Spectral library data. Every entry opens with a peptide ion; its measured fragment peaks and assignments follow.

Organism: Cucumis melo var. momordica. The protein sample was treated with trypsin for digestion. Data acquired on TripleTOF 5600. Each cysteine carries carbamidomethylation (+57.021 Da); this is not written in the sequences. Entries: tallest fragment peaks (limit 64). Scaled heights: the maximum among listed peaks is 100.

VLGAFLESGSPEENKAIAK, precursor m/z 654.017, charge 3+
(549.276 100.0)
(892.417 94.7)
(874.444 66.1) (y17^2)
(173.128 64.4)
(648.346 56.5) (precursor-17^3)
(129.101 42.4) (y1-18)
(763.375 40.0)
(1005.499 40.0)
(136.075 37.5)
(213.160 33.1) (b2)
(130.075 32.2)
(120.082 32.1) (imm. F)
(185.165 30.1) (a2)
(302.177 28.2)
(1106.556 28.1)
(270.181 28.0) (b3)
(704.287 28.0)
(284.159 26.7)
(999.549 25.9) (y9)
(102.058 23.9)
(1359.663 23.9) (y13)
(199.182 22.3)
(187.144 22.1)
(201.123 22.0) (y2-17)
(147.115 20.1) (y1)
(659.319 19.9)
(1230.646 19.9) (y12)
(389.220 18.1) (internal LGAF)
(171.096 18.0)
(387.219 16.8)
(641.313 16.5)
(1143.589 16.1) (y11)
(185.094 16.1)
(204.135 16.0)
(215.140 16.0)
(397.240 16.0)
(1690.841 16.0) (y16)
(717.316 16.0)
(276.143 15.8)
(369.256 15.1)
(785.394 14.9)
(645.324 14.6)
(900.415 14.5)
(452.221 14.4)
(242.158 14.2)
(964.425 14.2)
(540.255 14.1)
(561.263 14.0)
(853.425 13.9)
(827.318 13.8)
(608.290 13.4)
(772.358 13.0)
(919.367 12.8)
(649.291 12.5)
(450.171 12.5)
(688.279 12.4)
(218.147 12.1) (y2)
(233.167 12.1)
(736.893 12.1) (y14^2)
(740.390 12.0)
(503.270 11.9)
(680.344 11.9) (y13^2)
(695.355 11.9)
(715.318 11.9)
ID confidence: 99%